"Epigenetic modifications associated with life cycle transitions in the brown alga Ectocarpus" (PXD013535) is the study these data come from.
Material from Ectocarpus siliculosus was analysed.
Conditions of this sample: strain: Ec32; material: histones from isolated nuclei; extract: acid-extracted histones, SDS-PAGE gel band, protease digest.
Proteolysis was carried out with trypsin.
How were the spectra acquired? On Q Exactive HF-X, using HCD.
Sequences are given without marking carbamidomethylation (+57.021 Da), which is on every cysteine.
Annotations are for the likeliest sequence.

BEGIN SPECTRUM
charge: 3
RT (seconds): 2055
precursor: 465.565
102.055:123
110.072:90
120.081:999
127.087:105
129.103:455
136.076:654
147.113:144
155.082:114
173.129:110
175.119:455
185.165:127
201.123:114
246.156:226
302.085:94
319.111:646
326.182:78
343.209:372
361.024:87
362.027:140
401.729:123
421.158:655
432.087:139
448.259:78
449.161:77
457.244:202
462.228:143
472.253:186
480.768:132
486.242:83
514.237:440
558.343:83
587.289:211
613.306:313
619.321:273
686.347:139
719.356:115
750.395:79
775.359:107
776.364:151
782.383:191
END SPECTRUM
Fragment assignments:
175.119 y1 +R
246.156 y2 +A
343.209 y3 +P
472.253 y4 +E
619.321 y5 +F
782.383 y6 +Y
514.237 b4
613.306 b5 +V
776.364 b6 +Y
326.182 y3-NH3
486.242 a4
102.055 immonium E
120.081 immonium F
136.076 immonium Y
Hits: {"NRNEVYFEPAR": "firm"}
Modifications: none
Elemental formula: C61H91N19O19
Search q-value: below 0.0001
From protein: RxLR effector candidate protein (Esi_0007_0147, D8LRS8)
Organism: Ectocarpus siliculosus
Precursor neutral mass: 1393.673 Da
Residues whose order the peaks leave open: N1-E4